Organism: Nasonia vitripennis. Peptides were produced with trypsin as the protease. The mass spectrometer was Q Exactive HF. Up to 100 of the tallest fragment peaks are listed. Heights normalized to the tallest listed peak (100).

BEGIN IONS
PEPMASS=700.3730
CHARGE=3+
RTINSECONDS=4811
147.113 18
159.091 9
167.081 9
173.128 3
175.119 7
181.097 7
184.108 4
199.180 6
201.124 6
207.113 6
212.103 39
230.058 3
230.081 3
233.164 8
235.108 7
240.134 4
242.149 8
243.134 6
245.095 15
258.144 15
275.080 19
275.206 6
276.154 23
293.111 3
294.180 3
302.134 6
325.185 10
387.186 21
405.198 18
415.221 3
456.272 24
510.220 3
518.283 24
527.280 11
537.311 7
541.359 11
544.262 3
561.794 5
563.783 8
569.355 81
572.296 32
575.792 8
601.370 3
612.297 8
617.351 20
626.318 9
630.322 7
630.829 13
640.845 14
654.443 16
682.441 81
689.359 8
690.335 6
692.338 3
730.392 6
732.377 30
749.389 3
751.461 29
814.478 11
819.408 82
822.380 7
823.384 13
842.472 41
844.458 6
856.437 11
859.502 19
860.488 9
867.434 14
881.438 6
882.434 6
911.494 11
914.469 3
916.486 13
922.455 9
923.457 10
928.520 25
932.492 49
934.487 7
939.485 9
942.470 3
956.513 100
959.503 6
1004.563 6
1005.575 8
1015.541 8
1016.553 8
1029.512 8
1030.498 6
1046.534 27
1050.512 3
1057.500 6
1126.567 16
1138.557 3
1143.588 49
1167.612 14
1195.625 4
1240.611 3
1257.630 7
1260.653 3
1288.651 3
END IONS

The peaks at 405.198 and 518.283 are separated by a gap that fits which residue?
The separation is 113.085, consistent with leucine or isoleucine (L/I) at residue mass 113.084.

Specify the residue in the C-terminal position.
Lysine (K)

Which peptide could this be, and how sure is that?
- RWLLLC[+57.0215]NPNLSDVIEEK, 0.99

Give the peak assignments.
y1 at 147.11; imm. W at 159.09; internal LS-CO at 173.13; internal NP-CO at 184.11; internal LS at 201.12; internal NP at 212.10; internal IE at 243.13; y2-H2O at 258.14; internal C[+57.0215]N at 275.08; y2 at 276.15; internal SDV at 302.13; internal PNL at 325.19; y3-H2O at 387.19; y3 at 405.20; internal LSDV at 415.22; b3 at 456.27; y4 at 518.28; a4 at 541.36; y10-NH3(2+) at 563.78; b4 at 569.36; y10(2+) at 572.30; b9-NH3(2+) at 575.79; y5 at 617.35; internal PNLSDV at 626.32; b10(2+) at 640.85; a5 at 654.44; b5 at 682.44; y6 at 732.38; a6 at 814.48; y7 at 819.41; b6 at 842.47; a7 at 928.52; y8 at 932.49; b7-NH3 at 939.49; b7 at 956.51; y9-NH3 at 1029.51; y9 at 1046.53; y10-NH3 at 1126.57; y10 at 1143.59; b9 at 1167.61; y11-NH3 at 1240.61; y11 at 1257.63

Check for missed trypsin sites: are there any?
1 found, after R1.